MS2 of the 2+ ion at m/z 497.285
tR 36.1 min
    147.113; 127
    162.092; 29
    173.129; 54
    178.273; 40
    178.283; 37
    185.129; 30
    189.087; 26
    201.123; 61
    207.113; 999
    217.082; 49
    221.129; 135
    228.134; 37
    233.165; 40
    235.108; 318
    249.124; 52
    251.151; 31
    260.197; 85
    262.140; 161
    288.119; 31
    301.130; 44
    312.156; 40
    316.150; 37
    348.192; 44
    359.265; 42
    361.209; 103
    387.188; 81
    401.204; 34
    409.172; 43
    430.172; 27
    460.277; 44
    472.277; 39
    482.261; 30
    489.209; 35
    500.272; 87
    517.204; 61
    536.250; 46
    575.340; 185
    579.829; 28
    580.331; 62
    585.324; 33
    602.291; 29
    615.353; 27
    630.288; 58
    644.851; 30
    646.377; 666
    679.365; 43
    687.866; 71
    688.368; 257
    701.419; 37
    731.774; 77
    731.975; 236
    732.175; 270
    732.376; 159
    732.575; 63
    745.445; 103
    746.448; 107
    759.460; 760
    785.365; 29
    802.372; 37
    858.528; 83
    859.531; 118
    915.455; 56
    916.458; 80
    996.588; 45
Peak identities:
147.113,y1
260.197,y2
359.265,y3
575.340,y5
646.377,y6
759.460,y7
235.108,b2
348.192,b3
207.113,a2
185.129,internal IA
189.087,internal SE-28
217.082,internal SE
288.119,internal ASE
316.150,internal SEV
387.188,internal ASEV
401.204,internal IASE
Interpretation: SFIASEVLK [secure, 99%]
Calculated mass: 992.5542 Da; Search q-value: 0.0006; Observed mass: 992.555 Da; Residues whose order the peaks leave open: S1-F2, S5-E6

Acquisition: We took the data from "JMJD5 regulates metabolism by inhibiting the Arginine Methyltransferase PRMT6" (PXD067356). The study covers Homo sapiens and Mus musculus. Sample details: genotype: JMJD5 catalytically dead mutant. Digestion: trypsin. Instrument: Orbitrap Fusion Lumos (fragmentation by HCD).